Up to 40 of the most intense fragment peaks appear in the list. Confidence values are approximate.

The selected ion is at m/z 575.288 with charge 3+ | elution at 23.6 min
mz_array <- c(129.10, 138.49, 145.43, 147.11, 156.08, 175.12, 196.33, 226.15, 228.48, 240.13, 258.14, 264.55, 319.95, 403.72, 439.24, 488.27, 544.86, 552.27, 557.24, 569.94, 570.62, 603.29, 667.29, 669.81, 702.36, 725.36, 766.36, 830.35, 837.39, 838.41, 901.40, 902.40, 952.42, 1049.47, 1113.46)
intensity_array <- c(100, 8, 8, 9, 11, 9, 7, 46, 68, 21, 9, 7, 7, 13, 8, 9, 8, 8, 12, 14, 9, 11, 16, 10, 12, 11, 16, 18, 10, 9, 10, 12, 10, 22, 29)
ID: KEKPKPDAYDMM(ox)VR, probability 0.55; KEKPKPDAYDM(ox)MVR, probability 0.40
From protein: Nucleolar protein 14 (NOP14, P78316)
Location: 245-258
Fragment matches for the leading candidate: y1 175.12, b2-H2O 240.13, b2 258.14, b7-NH3++ 403.72, b8-NH3++ 439.24, y4-CH4SO 488.27, y4 552.27, y9++ 557.24, y5-CH4SO 603.29, y5 667.29, y11++ 669.81, b13-H2O++ 766.36, y6 830.35, y7-CH4SO 837.39, y7 901.40, y8-CH4SO 952.42, y9-CH4SO 1049.47, y9 1113.46

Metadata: The sample was prepared from Homo sapiens. The digesting enzyme was trypsin. Fragmentation by HCD; spectra measured on Orbitrap Exploris 480.